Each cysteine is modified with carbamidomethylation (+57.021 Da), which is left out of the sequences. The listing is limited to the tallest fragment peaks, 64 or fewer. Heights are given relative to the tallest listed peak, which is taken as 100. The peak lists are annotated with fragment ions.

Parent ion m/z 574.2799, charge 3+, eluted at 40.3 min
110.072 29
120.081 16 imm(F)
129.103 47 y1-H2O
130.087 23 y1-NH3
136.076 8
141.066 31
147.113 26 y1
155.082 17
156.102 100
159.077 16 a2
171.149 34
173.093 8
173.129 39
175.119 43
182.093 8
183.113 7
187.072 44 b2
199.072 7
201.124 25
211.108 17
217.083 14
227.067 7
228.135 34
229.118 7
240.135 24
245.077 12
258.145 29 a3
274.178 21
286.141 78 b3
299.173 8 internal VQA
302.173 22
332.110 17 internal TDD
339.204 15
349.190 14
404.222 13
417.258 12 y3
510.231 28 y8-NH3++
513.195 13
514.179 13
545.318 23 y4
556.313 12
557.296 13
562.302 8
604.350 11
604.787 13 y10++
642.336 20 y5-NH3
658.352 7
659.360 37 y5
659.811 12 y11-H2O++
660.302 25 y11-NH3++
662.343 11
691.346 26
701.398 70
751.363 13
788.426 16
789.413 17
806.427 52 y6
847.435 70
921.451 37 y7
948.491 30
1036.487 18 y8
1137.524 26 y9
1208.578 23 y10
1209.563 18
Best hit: ADVVQATDDFNQNRK
P(correct): 99%
Modifications: none
Elemental formula: C71H113N23O27
Error: +0.1 ppm
Intensity explained: 41%
Protein's organism: Homo sapiens
Residues the ladder does not order: A1-D2, V4-Q5, N13-R14

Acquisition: The sample was prepared from Homo sapiens. Fragmentation method: HCD.